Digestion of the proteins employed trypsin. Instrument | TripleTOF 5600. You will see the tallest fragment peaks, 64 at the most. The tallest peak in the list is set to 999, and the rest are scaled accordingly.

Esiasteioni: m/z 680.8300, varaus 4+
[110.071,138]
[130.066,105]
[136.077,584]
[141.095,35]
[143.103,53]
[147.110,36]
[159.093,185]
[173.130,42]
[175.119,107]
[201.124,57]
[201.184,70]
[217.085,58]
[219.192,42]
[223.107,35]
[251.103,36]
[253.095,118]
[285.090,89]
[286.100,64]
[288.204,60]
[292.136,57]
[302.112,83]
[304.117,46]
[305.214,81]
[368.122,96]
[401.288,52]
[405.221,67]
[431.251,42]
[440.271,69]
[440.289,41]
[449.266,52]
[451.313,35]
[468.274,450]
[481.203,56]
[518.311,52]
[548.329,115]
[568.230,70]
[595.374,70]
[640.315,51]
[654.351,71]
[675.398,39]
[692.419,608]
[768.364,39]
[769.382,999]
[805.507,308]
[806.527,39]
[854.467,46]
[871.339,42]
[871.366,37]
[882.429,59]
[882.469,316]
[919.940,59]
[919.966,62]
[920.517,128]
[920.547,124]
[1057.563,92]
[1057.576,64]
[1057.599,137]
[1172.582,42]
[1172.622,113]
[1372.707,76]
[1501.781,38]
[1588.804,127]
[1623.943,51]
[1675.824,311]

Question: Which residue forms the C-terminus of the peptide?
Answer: That is arginine (R).

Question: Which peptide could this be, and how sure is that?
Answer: (+304.21)-YWDLYSSESLDHDLPGHLLR
P(correct): 99%

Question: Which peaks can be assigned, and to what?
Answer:
* 110.071 = imm. H
* 136.077 = imm. Y
* 159.093 = imm. W
* 173.130 = internal SL-CO
* 175.119 = y1
* 201.124 = internal SL
* 223.107 = internal YS-CO
* 251.103 = internal YS
* 253.095 = internal DH
* 288.204 = y2
* 302.112 = internal WD
* 304.117 = internal SSE
* 305.214 = intact tag
* 368.122 = internal DHD
* 401.288 = y3
* 440.289 = a1
* 468.274 = b1
* 481.203 = internal LDHD
* 518.311 = internal PGHLL
* 595.374 = y5
* 654.351 = b2
* 675.398 = y6-NH3
* 692.419 = y6
* 769.382 = b3
* 805.507 = y7
* 854.467 = a4
* 882.469 = b4
* 919.966 = y16^2
* 920.517 = y8
* 1057.599 = y9
* 1172.622 = y10
* 1372.707 = y12
* 1501.781 = y13
* 1588.804 = y14
* 1675.824 = y15